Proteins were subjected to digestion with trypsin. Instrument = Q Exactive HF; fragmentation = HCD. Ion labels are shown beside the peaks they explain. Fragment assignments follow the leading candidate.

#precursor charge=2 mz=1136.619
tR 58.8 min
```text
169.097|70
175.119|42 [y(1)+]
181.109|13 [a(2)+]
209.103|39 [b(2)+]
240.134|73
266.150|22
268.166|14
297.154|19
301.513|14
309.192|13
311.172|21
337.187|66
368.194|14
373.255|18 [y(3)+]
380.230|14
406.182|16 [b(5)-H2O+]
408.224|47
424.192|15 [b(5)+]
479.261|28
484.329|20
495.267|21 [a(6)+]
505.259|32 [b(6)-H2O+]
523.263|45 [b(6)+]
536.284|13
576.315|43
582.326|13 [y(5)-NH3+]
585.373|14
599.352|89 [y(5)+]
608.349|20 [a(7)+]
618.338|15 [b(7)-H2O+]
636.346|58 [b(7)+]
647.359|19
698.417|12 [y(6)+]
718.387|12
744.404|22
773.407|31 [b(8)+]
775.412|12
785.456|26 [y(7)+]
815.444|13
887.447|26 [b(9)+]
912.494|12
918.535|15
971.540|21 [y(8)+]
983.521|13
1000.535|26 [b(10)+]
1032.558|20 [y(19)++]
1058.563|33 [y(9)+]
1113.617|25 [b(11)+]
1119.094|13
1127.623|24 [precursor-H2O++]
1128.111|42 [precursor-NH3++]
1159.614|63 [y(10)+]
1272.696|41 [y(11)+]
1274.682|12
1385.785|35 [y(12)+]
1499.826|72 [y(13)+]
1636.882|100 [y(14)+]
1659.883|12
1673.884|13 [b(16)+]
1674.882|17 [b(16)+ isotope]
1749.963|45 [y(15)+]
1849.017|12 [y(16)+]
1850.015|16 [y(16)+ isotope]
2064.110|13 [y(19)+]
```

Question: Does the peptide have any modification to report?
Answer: No.

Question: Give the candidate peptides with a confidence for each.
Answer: HAGGTVIHNLITSWSVPEVVR 99%

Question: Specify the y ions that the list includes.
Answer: y1, y3, y5, y6, y7, y8, y9, y10, y11, y12, y13, y14, y15, y16 and y19.

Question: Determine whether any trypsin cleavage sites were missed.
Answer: Missed cleavages: none.

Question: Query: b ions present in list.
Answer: b2, b5, b6, b7, b8, b9, b10, b11 and b16.